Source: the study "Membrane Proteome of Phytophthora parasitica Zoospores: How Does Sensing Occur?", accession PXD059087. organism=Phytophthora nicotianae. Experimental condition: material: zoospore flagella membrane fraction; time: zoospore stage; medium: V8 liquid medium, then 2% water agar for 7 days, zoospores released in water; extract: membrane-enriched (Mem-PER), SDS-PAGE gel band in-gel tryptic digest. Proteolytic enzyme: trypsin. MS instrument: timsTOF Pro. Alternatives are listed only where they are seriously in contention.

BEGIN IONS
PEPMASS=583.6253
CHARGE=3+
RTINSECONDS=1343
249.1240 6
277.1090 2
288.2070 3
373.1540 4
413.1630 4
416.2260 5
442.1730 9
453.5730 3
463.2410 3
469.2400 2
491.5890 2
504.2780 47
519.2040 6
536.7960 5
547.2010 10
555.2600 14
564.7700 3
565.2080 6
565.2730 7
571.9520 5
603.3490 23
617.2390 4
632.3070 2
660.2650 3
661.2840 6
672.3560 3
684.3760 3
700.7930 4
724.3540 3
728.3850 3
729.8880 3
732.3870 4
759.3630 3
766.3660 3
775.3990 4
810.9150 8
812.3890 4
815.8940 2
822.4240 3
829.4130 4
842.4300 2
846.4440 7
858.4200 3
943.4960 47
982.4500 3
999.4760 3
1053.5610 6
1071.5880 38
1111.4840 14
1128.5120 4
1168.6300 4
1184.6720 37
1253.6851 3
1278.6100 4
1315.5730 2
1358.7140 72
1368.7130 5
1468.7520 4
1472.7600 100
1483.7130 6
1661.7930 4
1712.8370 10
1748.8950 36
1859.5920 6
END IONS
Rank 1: EFNC[Propionamide]IKPNEVSELR 0.90
Elemental formula: C75H121N21O25S; Theoretical neutral mass: 1747.8563 Da; Mass error: -1.3 ppm; Bonds covered: 10 of 13; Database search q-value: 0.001; Stretches of unproven order: E1-F2, S11-E12, L13-R14
Ion assignments: 1472.7600 is y12, 1358.7140 is y11, 504.2780 is y4, 943.4960 is y8, 1071.5880 is y9, 1184.6720 is y10, 603.3490 is y5, 547.2010 is b4-H2O, 846.4440 is y7, 1053.5610 is y9-H2O, 249.1240 is a2, 565.2080 is b4, 829.4130 is y7-NH3, 373.1540 is b3-H2O, 1128.5120 is b9-H2O, 732.3870 is y6, 564.7700 is b9-H2O++, 999.4760 is b8-H2O, 288.2070 is y2, 463.2410 is y8-H2O++, 491.5890 is y12+++, 1315.5730 is b11-NH3, 469.2400 is int. KPNE